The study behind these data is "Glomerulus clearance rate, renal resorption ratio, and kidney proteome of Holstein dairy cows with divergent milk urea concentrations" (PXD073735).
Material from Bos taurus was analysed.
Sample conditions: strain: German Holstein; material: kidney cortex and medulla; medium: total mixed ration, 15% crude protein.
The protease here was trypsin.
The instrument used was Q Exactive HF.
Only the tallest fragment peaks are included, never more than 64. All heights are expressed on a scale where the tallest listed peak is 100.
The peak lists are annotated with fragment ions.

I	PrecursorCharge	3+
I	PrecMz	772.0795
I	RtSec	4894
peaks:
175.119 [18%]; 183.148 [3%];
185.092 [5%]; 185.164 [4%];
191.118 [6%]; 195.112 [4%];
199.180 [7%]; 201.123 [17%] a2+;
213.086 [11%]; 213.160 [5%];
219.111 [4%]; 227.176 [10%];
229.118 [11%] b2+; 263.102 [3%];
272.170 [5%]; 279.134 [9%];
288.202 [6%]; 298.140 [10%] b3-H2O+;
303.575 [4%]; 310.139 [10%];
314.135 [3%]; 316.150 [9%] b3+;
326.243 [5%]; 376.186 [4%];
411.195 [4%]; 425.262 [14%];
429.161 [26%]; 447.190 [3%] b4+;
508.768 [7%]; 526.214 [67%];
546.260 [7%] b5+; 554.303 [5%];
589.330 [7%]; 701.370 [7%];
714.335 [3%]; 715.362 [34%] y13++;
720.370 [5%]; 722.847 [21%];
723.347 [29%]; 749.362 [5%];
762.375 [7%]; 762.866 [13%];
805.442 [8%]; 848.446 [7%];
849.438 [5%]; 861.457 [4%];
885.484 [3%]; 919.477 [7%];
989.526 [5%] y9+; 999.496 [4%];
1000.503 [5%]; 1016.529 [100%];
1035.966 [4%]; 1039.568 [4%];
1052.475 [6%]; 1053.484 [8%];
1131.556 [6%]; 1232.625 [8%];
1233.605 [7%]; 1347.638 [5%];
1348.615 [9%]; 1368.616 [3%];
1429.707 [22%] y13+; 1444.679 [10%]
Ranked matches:
1) DLSMVILLPDDIQDEATGLKK (90%)
PTMs: none
Theoretical neutral mass: 2313.2138 Da
Share of listed intensity explained: 17%
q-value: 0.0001
Protein: Leukocyte elastase inhibitor (SERPINB1, Q1JPB0)
Location: 224-244
Species: Bos taurus
Precursor neutral mass: 2313.217 Da
Order not fixed by the main ion series: D1-L2, P9-I12, Q13-K21